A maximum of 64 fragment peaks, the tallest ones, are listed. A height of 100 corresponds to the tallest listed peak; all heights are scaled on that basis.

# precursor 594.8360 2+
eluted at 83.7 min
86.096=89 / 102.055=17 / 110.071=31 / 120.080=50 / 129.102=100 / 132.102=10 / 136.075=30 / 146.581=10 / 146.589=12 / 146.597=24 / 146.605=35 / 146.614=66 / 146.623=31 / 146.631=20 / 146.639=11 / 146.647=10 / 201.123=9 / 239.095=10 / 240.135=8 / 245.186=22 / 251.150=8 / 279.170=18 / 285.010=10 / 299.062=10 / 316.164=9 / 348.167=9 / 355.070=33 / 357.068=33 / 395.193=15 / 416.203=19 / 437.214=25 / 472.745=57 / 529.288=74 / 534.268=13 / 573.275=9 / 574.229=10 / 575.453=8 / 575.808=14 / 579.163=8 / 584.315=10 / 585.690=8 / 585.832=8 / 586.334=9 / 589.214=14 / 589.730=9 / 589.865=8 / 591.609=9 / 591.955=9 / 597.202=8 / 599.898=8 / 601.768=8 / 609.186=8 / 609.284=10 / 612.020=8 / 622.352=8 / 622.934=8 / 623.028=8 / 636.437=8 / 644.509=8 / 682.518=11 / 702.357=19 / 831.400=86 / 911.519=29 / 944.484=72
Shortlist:
1. HLDAPPAELLL (99%)
Elemental formula: C55H89N13O16; Calculated monoisotopic mass: 1187.6550 Da; Precursor error: +2.0 ppm; Explained intensity: 43%; Bond coverage: 8 of 10; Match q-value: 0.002; Neutral mass: 1187.657 Da
Identified fragments: L/I immonium = 86.096 | E immonium = 102.055 | H immonium = 110.071 | y1 = 132.102 | y2 = 245.186 | b2 = 251.150 | b6 2+ = 316.164 | b3-H2O = 348.167 | int(PPAE) = 395.193 | b8 2+ = 416.203 | b4 = 437.214 | b9 2+ = 472.745 | b10 2+ = 529.288 | b5 = 534.268 | precursor-H2O 2+ = 585.832 | precursor-H2O 2+ isotope = 586.334 | b7 = 702.357 | b8 = 831.400 | b9 = 944.484

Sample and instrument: The sample material stems from Homo sapiens. Experimental condition: run type: fraction series; strain: SK-N-MC expressing HLA-A*02:01; material: cells; health: Ewing sarcoma; treatment: interferon gamma; dose: 100 IU/mL; time: 24 h; extract: HLA class I peptides (bb7.2 immunoprecipitation); fraction: 10. The experiment did not involve protease digestion of the sample. Spectra were acquired by HCD fragmentation; the instrument was Orbitrap Fusion.